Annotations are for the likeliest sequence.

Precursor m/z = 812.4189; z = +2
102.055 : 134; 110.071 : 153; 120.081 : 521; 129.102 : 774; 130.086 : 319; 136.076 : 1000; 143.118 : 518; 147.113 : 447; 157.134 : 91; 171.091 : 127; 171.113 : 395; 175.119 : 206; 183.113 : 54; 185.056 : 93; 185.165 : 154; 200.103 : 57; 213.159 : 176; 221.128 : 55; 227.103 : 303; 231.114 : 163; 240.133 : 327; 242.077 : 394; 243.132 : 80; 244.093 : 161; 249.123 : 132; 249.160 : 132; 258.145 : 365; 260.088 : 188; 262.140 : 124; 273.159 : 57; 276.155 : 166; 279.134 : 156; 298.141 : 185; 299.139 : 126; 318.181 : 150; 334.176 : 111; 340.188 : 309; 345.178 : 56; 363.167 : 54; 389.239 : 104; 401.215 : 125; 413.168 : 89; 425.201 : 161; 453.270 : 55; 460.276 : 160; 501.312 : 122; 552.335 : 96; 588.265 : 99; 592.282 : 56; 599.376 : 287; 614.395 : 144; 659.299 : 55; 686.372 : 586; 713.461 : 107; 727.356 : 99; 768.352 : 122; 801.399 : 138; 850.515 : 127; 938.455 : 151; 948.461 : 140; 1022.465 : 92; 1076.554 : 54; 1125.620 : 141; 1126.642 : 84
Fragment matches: y1 +K 147.113, y2 +E 276.155, y3 +I 389.239, y4 +A 460.276, y6 +PE 686.372, y7 +D 801.399, y8 +F 948.461, y9 +K 1076.554, y12++ +FTE 727.356, b2 +AV 171.113, b3 +F 318.181, b8 938.455, y1-H2O 129.102, y1-NH3 130.086, y2-H2O 258.145, b4-H2O 401.215, a2 143.118, int PEA 298.141, int DPEA 413.168, immonium E 102.055, immonium F 120.081
Proposed peptides:
1) AVFTEKFDPEAIEK	0.99
Elemental formula: C75H114N16O24 | Mass error: +2.5 ppm | Share of listed intensity explained: 45% | Cleavages seen: 10 of 13 | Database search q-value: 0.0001 | Protein: Protein disulfide-isomerase (NCU09223, Q7S399) | Residues: 207-220 | Species: Neurospora crassa

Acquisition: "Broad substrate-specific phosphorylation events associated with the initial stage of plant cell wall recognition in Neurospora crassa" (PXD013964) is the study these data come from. Organism: Neurospora crassa. The enzyme used for digestion was trypsin. Acquired on Q Exactive.